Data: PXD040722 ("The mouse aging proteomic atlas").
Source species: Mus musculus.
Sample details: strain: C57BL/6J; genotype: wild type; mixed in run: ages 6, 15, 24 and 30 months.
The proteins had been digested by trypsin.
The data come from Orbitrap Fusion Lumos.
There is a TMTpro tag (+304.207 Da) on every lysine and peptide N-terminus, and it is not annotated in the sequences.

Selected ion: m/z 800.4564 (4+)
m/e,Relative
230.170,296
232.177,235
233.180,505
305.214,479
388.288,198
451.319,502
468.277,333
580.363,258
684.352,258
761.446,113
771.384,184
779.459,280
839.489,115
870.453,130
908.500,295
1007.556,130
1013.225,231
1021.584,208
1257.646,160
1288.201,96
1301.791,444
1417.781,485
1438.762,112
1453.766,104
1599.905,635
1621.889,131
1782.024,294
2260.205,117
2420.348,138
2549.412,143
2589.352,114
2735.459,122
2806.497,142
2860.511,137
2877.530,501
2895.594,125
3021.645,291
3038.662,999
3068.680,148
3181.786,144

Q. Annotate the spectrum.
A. 451.319 is y_1 +K | 580.363 is y_2 +E | 779.459 is y_4 +QA | 908.500 is y_5 +E | 1021.584 is y_6 +L | 1782.024 is y_10 | 468.277 is b_1 +Y | 684.352 is b_3 +SE | 771.384 is b_4 +S | 870.453 is b_5 +V | 1417.781 is b_7 +KD | 2420.348 is b_13 | 761.446 is y_4-18 | 1599.905 is parent(2+) | 305.214 is intact tag

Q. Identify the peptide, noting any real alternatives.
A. YSESVKDAQEKLEQAEK
Confidence in the match: 99%
Other possibilities: none

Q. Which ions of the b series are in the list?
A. b1, b3, b4, b5, b7 and b13.

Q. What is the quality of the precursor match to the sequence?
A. Computed m/z 800.4554, giving +1.2 ppm error.